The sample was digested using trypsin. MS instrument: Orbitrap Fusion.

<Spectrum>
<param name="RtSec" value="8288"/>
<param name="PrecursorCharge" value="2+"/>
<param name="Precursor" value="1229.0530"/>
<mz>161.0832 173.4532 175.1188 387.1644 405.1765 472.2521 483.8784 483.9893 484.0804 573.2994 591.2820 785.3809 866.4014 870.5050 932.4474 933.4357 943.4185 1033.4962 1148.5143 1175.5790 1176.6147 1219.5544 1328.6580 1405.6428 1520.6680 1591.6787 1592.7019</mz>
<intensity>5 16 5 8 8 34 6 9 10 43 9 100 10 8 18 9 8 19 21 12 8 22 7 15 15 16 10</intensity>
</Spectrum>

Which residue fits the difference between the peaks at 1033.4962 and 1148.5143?
The two peaks differ by 115.0181; this matches aspartate (D), residue mass 115.0269.

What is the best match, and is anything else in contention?
VSFEQFQADWADTFPDTPAER [99%]

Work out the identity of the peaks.
785.3809 (y7) | 573.2994 (y5) | 472.2521 (y4) | 1219.5544 (y11) | 1148.5143 (y10) | 1033.4962 (y9) | 932.4474 (y8) | 1520.6680 (y13) | 1405.6428 (y12) | 866.4014 (b7) | 591.2820 (b5) | 387.1644 (internal FEQ-H2O) | 405.1765 (internal FEQ) | 175.1188 (y1)

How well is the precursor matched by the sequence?
Expected m/z 1229.0533; deviation -0.3 ppm.